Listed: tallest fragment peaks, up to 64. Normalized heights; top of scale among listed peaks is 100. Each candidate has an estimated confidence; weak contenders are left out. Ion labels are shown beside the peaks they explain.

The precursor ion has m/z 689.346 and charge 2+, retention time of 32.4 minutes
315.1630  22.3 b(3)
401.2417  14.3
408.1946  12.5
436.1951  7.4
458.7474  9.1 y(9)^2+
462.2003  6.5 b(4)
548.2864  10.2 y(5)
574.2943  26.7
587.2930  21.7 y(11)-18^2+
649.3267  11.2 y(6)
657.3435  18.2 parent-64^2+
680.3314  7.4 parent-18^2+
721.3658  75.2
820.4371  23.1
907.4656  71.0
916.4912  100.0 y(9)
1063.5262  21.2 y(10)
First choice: SVQM(+15.99)PGLTWGASK
How sure: 90%
Modifications: oxidation on M4 | Molecular formula: C60H96N16O19S | Calculated monoisotopic mass: 1376.6758 Da | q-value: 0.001 | Precursor neutral mass: 1376.677 Da | Stretches of unproven order: S1-Q3, P5-L7, W9-K13

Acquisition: Origin (species): Arabidopsis thaliana. Sample details: strain: Col-0; time: 2.5 weeks growth; medium: soil, 16 hour photoperiod. Proteolysis was carried out with trypsin. MS/MS acquired on Q Exactive.